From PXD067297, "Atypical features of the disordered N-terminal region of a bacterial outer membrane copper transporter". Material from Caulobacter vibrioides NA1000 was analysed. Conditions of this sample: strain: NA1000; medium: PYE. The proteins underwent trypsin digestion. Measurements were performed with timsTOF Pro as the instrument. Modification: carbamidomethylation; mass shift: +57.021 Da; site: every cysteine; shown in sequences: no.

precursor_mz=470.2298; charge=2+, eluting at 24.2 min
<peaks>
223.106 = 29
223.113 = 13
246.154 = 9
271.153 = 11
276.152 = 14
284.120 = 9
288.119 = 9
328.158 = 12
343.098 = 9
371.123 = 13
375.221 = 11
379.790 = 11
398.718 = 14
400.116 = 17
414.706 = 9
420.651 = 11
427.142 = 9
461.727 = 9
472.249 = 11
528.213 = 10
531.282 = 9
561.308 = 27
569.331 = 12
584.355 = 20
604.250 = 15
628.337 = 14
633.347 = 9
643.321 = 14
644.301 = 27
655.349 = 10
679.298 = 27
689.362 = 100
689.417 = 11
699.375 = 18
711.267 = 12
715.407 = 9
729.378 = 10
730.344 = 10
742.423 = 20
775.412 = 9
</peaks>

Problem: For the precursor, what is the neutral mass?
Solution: Using (m/z − 1.00728) × 2, the mass is 938.445 Da.

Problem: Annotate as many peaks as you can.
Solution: 276.152 -> y2, 375.221 -> y3, 561.308 -> y4, 689.362 -> y6, 223.106 -> a2, 461.727 -> precursor-NH3^2

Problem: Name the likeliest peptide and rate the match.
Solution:
#1 SYGAWVEK (98%)

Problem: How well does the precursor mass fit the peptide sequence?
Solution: The computed m/z is 470.2322; the error is therefore -5.0 ppm.

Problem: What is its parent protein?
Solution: thioredoxin-dependent peroxiredoxin (CCNA_01947, A0A0H3CAR2), residues 99 to 106.

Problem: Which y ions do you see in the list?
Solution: y2, y3, y4 and y6.

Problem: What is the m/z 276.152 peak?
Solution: At m/z 276.152 the ion is y2, which denotes the last 2 residues (EK), charge 1+.